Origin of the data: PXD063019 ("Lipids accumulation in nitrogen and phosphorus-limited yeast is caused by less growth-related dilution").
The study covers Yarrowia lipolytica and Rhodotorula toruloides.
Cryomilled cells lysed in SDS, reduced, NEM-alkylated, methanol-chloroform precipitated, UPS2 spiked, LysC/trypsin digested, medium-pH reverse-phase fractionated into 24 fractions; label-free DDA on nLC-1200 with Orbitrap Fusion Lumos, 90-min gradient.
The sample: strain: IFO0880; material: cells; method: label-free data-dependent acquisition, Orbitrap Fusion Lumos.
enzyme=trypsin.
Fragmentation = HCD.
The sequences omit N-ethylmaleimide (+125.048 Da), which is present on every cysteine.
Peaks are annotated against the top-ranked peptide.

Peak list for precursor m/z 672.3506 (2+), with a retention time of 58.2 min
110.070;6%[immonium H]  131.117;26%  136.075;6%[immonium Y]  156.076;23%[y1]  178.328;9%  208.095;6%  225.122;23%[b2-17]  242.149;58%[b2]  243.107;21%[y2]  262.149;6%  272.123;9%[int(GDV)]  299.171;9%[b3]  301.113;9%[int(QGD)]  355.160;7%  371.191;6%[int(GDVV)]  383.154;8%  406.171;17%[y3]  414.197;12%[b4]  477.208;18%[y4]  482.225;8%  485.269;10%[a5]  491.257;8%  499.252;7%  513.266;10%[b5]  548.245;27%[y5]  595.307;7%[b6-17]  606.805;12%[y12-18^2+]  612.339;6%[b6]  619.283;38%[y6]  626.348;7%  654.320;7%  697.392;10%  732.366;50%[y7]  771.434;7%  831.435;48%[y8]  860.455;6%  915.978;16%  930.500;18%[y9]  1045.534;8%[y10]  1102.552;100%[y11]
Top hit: LQGDVVLAAAYSH
Estimated confidence: very high, 99%
Modifications: none | Formula: C60H94N16O19 | Calculated mass: 1342.6881 Da | Backbone bonds with an ion: 11 of 12 | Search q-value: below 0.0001 | Termini: one end was not made by the enzyme